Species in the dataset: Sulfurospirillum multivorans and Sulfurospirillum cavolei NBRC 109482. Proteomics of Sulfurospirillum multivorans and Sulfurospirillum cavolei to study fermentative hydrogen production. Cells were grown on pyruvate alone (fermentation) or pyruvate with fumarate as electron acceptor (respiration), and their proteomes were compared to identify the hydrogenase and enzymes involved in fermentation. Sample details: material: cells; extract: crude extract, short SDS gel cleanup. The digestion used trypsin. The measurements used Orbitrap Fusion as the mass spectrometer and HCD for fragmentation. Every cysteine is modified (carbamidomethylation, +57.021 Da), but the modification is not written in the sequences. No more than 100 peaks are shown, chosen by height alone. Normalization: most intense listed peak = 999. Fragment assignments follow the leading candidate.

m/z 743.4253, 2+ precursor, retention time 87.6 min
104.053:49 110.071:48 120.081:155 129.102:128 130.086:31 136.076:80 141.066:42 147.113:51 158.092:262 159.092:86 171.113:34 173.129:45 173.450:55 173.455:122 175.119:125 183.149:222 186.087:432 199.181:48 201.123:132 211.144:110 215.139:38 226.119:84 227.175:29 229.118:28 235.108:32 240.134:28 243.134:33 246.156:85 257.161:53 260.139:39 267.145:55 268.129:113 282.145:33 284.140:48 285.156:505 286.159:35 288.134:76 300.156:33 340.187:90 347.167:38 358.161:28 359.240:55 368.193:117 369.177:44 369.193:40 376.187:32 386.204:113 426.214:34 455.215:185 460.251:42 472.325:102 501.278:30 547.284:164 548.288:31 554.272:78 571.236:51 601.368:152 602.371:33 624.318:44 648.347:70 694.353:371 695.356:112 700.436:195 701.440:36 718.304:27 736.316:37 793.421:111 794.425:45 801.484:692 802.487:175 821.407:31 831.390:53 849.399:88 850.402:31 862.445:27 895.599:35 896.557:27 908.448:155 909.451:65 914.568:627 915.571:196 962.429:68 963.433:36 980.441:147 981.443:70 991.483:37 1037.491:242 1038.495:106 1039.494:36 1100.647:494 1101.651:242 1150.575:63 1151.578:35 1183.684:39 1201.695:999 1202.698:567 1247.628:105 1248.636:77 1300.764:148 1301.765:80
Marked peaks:
mz,ion
1201.70,y10
801.48,y7
914.57,y8
1202.70,y10+i
285.16,b3
1100.65,y9
186.09,b2
158.09,a2
1101.65,y9+i
915.57,y8+i
700.44,y6
802.49,y7+i
601.37,y5
1300.76,y11
201.12,internal VT
175.12,y1
368.19,b4-H2O
268.13,b3-NH3
386.20,b4
472.33,y4
159.09,Imm-W
246.16,y2
1301.77,y11+i
554.27,b5-H2O
288.13,internal TW
359.24,y3
267.15,b3-H2O
257.16,a3
199.18,internal LL-CO
173.13,internal VT-CO
369.18,b4-NH3
369.19,b4-H2O+i
1183.68,y10-H2O
260.14,internal TW-CO
215.14,internal LT
701.44,y6+i
286.16,b3+i
171.11,internal AV
602.37,y5+i
243.13,internal EL
227.18,internal LL
229.12,internal VE
896.56,y8-H2O
Peptide: NAVTWLTVELLAR [0.99]
Molecular formula: C68H112N18O19
Calculated monoisotopic mass: 1484.8351 Da
Error: +0.6 ppm
Bond coverage: 11 of 12
Residues the ladder does not order: N1-A2